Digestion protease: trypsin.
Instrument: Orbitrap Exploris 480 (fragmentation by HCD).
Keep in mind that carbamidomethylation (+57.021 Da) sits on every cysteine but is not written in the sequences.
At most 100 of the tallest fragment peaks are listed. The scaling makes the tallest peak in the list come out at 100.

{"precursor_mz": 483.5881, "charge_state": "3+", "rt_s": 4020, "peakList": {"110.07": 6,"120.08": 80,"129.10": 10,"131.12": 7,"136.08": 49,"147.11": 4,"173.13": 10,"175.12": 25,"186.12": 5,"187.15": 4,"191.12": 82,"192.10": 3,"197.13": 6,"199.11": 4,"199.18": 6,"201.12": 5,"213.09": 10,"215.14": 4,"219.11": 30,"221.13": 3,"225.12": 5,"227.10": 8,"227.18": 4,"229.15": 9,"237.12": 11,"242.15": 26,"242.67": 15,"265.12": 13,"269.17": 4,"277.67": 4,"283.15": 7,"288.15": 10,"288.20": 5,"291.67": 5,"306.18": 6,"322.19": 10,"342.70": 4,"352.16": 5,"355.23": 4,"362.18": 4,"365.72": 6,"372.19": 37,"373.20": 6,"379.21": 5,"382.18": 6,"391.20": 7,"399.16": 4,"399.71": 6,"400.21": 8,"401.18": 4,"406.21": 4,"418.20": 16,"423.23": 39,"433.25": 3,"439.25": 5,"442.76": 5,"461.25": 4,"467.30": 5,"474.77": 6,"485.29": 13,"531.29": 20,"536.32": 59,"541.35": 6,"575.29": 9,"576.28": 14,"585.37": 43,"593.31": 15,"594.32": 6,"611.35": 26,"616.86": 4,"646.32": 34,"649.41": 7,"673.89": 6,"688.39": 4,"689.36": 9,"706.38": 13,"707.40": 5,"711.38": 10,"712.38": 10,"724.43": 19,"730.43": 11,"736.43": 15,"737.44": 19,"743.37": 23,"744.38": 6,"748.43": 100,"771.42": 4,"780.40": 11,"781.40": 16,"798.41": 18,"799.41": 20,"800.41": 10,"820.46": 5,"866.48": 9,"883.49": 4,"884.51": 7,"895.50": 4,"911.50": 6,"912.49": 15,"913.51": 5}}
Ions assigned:
175.12	y1
418.20	y3
531.29	y4
646.32	y5
743.37	y6
372.19	y6++
242.15	b2
379.21	b3
593.31	b5
706.38	b6
401.18	y3-NH3
225.12	b2-NH3
362.18	b3-NH3
461.25	b4-NH3
575.29	b5-H2O
576.28	b5-NH3
288.15	b5-H2O++
689.36	b6-NH3
352.16	int(HVD)
439.25	int(LPDL)
110.07	H immonium
Best candidate: QIHVDLPDLNER
ID confidence: almost certain
Modified residues: none
Probably co-isolated: TNRIPESIITFR/3 at m/z 482.94, with y2 322.19, y3 423.23, b4 485.29, y4 536.32, y5 649.41, b6 711.38, y6 736.43, b7 798.41